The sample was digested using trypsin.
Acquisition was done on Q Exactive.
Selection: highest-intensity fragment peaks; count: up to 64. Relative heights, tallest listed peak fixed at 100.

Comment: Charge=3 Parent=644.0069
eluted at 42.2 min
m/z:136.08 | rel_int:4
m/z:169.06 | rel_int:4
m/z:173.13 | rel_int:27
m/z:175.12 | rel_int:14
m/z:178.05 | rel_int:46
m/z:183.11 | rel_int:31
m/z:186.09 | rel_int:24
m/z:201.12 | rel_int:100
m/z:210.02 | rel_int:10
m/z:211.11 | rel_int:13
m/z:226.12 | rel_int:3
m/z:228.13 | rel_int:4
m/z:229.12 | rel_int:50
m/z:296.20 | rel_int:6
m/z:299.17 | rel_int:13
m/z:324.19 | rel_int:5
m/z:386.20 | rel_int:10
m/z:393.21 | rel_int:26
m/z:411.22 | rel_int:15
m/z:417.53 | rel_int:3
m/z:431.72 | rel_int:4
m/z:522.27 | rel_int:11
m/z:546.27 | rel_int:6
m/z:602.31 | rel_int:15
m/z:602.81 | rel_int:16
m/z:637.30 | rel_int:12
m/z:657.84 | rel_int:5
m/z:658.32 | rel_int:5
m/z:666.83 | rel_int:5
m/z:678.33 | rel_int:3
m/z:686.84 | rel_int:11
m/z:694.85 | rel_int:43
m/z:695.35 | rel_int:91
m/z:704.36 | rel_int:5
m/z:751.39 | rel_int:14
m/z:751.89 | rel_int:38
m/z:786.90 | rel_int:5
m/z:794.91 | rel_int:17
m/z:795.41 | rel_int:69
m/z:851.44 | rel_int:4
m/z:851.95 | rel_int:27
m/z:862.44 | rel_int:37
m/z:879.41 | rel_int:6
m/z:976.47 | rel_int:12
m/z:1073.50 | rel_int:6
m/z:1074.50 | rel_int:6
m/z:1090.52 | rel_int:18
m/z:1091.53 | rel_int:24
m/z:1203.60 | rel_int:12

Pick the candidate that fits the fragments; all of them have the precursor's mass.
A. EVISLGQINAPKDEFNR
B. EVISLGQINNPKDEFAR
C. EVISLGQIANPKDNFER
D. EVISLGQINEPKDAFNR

B, i.e. EVISLGQINNPKDEFAR.

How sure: 99%
Peak labels: y1+ at 175.12, int. GQ at 186.09, a2+ at 201.12, b2-H2O+ at 211.11, int. IN at 228.13, b2+ at 229.12, int. LGQ at 299.17, b3-H2O+ at 324.19, int. SLGQ at 386.20, b4-H2O+ at 411.22, y7++ at 431.72, y4+ at 522.27, y10++ at 602.31, y10++ isotope at 602.81, y5+ at 637.30, y12++ at 694.85, y13++ at 751.39, y14++ at 794.91, y15++ at 851.44, y7+ at 862.44, y8+ at 976.47, y9-NH3+ at 1073.50, y9+ at 1090.52, y9+ isotope at 1091.53, y10+ at 1203.60